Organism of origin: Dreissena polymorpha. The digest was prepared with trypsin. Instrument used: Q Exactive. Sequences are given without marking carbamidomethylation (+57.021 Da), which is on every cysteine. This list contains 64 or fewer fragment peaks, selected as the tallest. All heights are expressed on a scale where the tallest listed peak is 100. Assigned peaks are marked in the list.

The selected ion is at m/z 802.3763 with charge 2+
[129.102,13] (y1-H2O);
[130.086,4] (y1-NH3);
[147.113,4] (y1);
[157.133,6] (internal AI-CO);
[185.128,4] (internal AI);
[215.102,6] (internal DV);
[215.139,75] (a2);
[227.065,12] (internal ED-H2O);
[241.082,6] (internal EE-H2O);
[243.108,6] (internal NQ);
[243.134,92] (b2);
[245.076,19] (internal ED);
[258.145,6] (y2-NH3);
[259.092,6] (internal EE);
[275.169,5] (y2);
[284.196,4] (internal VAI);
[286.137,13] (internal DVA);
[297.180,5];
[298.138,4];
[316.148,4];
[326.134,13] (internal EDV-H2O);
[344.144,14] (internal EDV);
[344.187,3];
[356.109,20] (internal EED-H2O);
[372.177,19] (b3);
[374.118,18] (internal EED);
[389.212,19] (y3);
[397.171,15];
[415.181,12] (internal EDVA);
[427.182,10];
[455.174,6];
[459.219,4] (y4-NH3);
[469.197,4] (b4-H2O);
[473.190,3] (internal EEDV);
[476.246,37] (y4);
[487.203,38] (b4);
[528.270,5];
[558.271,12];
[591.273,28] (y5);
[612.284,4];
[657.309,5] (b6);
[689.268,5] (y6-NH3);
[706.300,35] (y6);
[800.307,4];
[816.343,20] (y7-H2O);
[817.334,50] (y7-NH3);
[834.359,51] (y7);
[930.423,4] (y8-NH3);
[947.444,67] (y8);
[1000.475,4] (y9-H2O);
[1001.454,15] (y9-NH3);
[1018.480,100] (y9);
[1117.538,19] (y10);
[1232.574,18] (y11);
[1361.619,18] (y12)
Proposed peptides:
1. LEEDVAIQDDSNQK: high
Elemental formula: C65H106N18O29; Theoretical neutral mass: 1602.7373 Da; Error: +0.5 ppm; Cleavages seen: 12 of 13; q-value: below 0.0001; Species: Dreissena polymorpha; Neutral mass: 1602.738 Da